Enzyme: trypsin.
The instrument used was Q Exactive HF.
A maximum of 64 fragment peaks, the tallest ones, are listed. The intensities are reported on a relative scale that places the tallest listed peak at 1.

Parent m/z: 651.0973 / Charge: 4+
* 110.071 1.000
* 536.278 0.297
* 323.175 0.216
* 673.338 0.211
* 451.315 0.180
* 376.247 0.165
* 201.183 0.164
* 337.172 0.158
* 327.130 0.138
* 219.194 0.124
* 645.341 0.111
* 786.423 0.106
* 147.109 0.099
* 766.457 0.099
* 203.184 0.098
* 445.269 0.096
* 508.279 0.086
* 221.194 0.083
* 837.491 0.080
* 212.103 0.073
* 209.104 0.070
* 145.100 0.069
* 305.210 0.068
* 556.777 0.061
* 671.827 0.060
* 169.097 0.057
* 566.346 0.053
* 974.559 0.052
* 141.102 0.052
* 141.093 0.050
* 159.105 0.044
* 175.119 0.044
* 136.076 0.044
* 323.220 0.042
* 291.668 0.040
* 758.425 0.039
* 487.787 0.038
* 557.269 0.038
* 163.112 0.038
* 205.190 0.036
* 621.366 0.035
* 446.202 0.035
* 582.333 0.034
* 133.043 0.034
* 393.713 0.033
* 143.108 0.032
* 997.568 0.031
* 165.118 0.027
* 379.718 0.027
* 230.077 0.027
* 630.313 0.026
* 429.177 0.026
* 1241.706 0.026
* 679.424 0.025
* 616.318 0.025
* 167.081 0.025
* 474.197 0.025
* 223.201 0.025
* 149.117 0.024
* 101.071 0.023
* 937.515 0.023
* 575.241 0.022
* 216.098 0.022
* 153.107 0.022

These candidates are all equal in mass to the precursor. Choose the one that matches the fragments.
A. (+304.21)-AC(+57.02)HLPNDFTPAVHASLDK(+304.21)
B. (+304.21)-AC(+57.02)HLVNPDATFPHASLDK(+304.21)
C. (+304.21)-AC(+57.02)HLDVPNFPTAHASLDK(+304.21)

Option A, (+304.21)-AC(+57.02)HLPNDFTPAVHASLDK(+304.21). Matched ions (b and y): 17 for A, 13 for B and 13 for C.

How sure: 99%
Peak labels: 451.315 = y1+ +K(+304.21); 566.346 = y2+ +D; 679.424 = y3+ +L; 766.457 = y4+ +S; 837.491 = y5+ +A; 974.559 = y6+ +H; 487.787 = y6++; 1241.706 = y9+ +PAV; 621.366 = y9++; 376.247 = b1+ +(+304.21)-A; 536.278 = b2+ +C(+57.02); 673.338 = b3+ +H; 337.172 = b3++; 786.423 = b4+ +L; 393.713 = b4++; 556.777 = b7++ +PND; 630.313 = b8++ +F; 671.827 = b9-H2O++; 508.279 = a2+; 645.341 = a3+; 758.425 = a4+; 141.102 = int. PA-CO; 169.097 = int. PA; 209.104 = int. HA; 212.103 = int. PN; 230.077 = int. ND; 327.130 = int. PND; 474.197 = int. PNDF; 575.241 = int. PNDFT; 110.071 = immonium H; 133.043 = immonium C(cam); 305.210 = whole tag